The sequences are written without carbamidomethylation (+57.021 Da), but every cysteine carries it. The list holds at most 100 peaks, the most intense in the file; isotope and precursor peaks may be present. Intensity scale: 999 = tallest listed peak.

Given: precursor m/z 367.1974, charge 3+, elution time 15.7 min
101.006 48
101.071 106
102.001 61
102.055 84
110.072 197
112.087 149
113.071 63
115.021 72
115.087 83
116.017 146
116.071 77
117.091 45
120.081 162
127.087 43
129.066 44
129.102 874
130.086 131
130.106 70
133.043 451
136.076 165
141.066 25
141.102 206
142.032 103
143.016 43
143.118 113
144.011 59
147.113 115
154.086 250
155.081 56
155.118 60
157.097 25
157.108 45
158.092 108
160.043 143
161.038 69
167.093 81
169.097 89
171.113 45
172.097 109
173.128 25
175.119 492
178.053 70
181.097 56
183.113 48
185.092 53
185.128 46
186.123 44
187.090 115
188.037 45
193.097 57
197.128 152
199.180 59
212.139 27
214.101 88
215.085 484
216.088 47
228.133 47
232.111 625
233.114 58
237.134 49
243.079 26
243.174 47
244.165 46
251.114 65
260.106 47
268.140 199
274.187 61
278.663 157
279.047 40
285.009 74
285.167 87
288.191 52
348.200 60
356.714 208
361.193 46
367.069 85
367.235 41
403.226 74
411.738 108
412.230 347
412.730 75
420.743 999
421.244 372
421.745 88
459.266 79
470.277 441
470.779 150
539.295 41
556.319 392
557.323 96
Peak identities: 175.119 (y1 +R), 274.187 (y2 +V), 459.266 (y4 +GQ), 556.319 (y5 +P), 278.663 (y5^2), 356.714 (y6^2 +R), 420.743 (y7^2 +Q), 470.277 (y8^2 +V), 260.106 (b2 +CV), 157.108 (y1-H2O), 158.092 (y1-NH3), 539.295 (y5-NH3), 348.200 (y6-NH3^2), 412.230 (y7-NH3^2), 133.043 (a1), 232.111 (a2), 361.193 (prec-H2O^3), 127.087 (internal PG-CO), 155.081 (internal PG), 228.133 (internal VQ), 285.167 (internal QR), 101.071 (immonium Q), 112.087 (immonium R-NH3), 233.114 (a2 M+1), 412.730 (y7-NH3^2 M+1), 421.244 (y7^2 M+1), 421.745 (y7^2 M+2), 470.779 (y8^2 M+1), 557.323 (y5 M+1)
Peptide: CVQRPGQVR (confidence 99%)
Mods: only the fixed ones; Mass error: -1.2 ppm; Intensity explained: 49%

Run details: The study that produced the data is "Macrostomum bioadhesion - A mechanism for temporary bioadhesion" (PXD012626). The sample is from Macrostomum lignano. The sample: strain: DV1; material: adhesive footprints. The protease here was trypsin. MS2 spectra: HCD, acquired on Q Exactive.